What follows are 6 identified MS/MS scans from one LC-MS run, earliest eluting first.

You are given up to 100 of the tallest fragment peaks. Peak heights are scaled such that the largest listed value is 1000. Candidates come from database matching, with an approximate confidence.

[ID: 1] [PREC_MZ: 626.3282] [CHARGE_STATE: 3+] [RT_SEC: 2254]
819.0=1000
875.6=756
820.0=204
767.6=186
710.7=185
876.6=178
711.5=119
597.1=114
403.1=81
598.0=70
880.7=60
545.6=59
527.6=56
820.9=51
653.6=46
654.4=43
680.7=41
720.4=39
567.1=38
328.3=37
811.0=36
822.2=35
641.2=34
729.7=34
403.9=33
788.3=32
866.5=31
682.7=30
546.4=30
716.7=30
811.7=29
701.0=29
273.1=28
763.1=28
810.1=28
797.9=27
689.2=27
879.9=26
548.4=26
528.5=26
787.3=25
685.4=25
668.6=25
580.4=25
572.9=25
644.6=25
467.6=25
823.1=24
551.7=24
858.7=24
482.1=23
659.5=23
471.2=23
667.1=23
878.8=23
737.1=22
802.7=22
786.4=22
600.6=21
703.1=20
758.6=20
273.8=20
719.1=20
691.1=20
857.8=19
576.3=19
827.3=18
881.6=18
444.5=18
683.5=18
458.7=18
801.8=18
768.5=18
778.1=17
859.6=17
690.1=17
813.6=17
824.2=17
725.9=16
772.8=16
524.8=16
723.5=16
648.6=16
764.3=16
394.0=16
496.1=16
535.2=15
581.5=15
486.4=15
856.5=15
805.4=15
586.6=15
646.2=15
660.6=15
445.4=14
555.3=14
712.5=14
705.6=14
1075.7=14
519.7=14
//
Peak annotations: 403.1 y7²⁺ | 597.1 y11²⁺ | 710.7 y13²⁺ | 685.4 b6 | 788.3 b7 | 786.4 y7-H2O
Possible peptides:
1. KLCLNICVGESGDRLTR (prob. 0.90)

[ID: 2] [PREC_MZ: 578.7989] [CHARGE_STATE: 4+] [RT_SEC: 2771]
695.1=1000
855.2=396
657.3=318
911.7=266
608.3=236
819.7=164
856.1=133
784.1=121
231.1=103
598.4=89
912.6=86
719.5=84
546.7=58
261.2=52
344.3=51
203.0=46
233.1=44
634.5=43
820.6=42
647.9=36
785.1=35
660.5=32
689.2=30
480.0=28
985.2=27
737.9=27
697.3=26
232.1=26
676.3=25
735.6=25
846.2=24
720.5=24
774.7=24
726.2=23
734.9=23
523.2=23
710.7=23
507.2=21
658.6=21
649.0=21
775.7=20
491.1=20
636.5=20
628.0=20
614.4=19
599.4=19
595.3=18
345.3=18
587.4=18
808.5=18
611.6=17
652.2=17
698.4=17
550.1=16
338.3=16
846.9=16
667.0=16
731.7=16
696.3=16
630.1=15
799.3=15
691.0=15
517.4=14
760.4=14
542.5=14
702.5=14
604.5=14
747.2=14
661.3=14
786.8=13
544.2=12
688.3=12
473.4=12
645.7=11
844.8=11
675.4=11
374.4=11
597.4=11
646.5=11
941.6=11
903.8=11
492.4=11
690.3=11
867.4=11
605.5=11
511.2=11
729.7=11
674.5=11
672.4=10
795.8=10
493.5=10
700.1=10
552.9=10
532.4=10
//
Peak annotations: 598.4 y5 | 697.3 y6 | 634.5 y11²⁺ | 719.5 y13²⁺ | 784.1 y14²⁺ | 819.7 y15²⁺ | 855.2 y16²⁺ | 911.7 y17²⁺ | 608.3 y17³⁺ | 985.2 y18²⁺ | 695.1 y19³⁺ | 231.1 b2 | 344.3 b3 | 734.9 b14²⁺ | 657.3 y18³⁺ or b6-H2O | 599.4 y5 13C
Possible peptides:
1. TELFIAAEGIHTGQFVYCGKK (prob. 0.90)

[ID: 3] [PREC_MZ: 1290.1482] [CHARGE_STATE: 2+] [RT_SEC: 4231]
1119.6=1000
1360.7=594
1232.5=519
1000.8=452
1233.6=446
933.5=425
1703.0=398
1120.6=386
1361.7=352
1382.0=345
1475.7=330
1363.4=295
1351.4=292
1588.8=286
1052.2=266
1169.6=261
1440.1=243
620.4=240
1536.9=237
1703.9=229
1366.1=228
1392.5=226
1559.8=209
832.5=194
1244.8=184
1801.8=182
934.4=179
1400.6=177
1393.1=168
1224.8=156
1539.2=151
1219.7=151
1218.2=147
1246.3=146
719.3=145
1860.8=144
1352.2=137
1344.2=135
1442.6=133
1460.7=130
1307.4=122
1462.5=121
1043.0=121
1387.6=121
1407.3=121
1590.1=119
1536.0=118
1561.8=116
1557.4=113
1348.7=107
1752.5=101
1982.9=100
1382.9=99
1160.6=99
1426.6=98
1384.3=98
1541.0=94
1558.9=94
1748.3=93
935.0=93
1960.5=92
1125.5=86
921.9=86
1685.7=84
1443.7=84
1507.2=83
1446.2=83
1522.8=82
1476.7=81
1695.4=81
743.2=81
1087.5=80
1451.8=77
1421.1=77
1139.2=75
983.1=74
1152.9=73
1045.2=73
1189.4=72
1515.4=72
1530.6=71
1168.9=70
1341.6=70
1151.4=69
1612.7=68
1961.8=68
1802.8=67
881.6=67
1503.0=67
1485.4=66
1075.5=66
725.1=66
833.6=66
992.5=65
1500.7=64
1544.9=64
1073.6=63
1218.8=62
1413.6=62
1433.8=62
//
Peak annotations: 719.3 y6 | 832.5 y7 | 933.5 y8 | 1119.6 y9 | 1232.5 y10 | 1360.7 y11 | 1475.7 y12 | 1588.8 y13 | 1703.0 y14 | 1000.8 y17²⁺ | 1052.2 y18²⁺ | 1125.5 y19²⁺ | 1219.7 b11 | 1460.7 b13 | 1860.8 b16 | 1087.5 b10-NH3 | 833.6 y7 13C | 934.4 y8 13C | 1120.6 y9 13C | 1233.6 y10 13C | 1361.7 y11 13C | 1476.7 y12 13C | 1703.9 y14 13C
Possible peptides:
1. NQSFCPTVNLDKLWTLVSEQTR (prob. 0.90)

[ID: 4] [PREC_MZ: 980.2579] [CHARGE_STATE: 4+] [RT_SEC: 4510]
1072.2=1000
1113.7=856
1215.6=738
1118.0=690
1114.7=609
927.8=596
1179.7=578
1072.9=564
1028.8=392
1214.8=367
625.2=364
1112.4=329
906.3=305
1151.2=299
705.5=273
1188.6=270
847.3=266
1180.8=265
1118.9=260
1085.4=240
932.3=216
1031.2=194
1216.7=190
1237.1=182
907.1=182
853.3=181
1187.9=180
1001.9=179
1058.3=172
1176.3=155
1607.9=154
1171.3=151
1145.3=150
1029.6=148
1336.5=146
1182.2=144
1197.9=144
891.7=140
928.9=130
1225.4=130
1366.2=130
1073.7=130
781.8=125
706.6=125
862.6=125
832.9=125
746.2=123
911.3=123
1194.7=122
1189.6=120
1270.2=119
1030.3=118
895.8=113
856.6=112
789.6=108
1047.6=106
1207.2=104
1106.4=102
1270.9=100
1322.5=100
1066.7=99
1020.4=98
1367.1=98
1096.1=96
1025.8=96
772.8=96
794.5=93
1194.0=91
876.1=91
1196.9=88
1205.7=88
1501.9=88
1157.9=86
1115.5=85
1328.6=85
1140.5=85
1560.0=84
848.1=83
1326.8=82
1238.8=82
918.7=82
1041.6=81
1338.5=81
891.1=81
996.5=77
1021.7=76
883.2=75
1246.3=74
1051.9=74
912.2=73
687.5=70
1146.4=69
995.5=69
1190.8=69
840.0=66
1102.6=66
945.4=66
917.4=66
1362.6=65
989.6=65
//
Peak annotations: 625.2 y11²⁺ | 906.3 y16²⁺ | 1028.8 y18²⁺ | 1085.4 y19²⁺ | 1113.7 y20²⁺ | 1214.8 y22²⁺ | 1072.2 y30³⁺ | 705.5 b6 | 917.4 b8 | 1188.6 b11 | 1362.6 b13 | 746.2 b14²⁺ | 932.3 b18²⁺ | 1072.9 b29³⁺ | 687.5 b6-H2O | 706.6 b6 13C | 1189.6 b11 13C
Possible peptides:
1. VLKQVHPDTGISSKAMGIMNSFVNDIFERIAGEASR (prob. 0.90)
Precursor mass error: +2.5 ppm

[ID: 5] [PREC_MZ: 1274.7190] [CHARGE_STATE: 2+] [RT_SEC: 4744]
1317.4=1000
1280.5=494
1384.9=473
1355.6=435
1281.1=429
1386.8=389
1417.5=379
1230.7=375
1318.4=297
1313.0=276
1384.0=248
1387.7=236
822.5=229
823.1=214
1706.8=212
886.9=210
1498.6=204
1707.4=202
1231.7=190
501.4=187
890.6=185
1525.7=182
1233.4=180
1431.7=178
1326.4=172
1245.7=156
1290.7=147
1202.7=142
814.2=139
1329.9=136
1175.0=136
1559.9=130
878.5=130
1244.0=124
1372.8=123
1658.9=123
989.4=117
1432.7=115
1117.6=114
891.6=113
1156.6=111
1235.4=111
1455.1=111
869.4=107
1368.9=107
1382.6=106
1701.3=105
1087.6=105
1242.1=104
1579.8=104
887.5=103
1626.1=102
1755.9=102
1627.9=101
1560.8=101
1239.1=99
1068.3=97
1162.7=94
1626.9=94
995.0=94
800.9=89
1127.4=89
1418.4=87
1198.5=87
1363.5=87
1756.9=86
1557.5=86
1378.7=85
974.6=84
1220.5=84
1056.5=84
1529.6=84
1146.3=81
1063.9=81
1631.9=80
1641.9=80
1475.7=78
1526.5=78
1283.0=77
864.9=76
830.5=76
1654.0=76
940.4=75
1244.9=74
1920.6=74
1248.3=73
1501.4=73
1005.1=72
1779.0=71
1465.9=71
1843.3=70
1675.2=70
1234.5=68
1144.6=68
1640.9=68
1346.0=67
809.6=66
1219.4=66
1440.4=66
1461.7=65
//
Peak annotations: 501.4 y4 | 890.6 y7 | 989.4 y8 | 1117.6 y9 | 1230.7 y10 | 1329.9 y11 | 1386.8 y12 | 822.5 y14²⁺ | 1146.3 y19²⁺ | 1162.7 b10 | 1219.4 b11 | 1431.7 b13 | 1559.9 b14 | 1658.9 b15 | 1368.9 y12-H2O | 1755.9 y15-NH3 | 887.5 b8-H2O | 1144.6 b10-H2O | 1640.9 b15-H2O | 1641.9 b15-NH3 | 891.6 y7 13C | 1231.7 y10 13C | 1387.7 y12 13C | 1432.7 b13 13C | 1560.8 b14 13C | 1756.9 y15-NH3 13C
Possible peptides:
1. ISGLIYEETRGVLKVFLENVIR (prob. 0.90)
Precursor mass error: -7.5 ppm

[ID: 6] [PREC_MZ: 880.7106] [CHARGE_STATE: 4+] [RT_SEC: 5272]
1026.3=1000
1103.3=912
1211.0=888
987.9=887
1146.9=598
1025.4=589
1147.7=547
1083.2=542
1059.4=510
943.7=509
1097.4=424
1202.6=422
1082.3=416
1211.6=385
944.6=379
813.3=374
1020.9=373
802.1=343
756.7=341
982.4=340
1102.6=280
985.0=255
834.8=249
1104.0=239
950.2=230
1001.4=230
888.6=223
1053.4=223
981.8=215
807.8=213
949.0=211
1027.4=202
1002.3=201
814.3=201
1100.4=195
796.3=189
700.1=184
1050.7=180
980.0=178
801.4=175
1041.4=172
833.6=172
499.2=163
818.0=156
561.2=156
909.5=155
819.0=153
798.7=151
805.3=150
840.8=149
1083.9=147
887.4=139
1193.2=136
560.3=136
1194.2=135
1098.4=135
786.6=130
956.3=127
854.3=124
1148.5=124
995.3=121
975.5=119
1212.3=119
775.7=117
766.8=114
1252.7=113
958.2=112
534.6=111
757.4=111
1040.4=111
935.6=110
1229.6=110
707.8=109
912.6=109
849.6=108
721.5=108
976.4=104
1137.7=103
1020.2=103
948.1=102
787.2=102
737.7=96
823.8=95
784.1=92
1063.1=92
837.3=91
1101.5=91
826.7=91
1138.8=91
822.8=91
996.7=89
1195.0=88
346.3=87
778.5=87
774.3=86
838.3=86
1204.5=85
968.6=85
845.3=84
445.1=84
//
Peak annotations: 756.7 y12²⁺ | 813.3 y13²⁺ | 943.7 y15²⁺ | 1025.4 y16²⁺ | 1082.3 y17²⁺ | 1146.9 y18²⁺ | 1211.0 y19²⁺ | 987.9 y24³⁺ | 1026.3 y25³⁺ | 346.3 b3 | 445.1 b4 | 560.3 b5 | 1001.4 b9 | 818.0 b14²⁺ | 1211.6 b11-NH3
Possible peptides:
1. TLMVDPSQEVQENYNFLLQLQEELLKELR (prob. 0.90)
Precursor mass error: +4.7 ppm

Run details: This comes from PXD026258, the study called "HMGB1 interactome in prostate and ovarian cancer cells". Species: Homo sapiens. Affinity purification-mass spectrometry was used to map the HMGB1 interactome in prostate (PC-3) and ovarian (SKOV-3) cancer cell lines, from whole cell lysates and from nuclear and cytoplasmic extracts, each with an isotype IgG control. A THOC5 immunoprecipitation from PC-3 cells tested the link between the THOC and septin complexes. Digestion protease: trypsin. Mass spectrometer LTQ Orbitrap Velos, fragmentation CID. Low-resolution MS/MS; allow 0.5 m/z on fragment masses.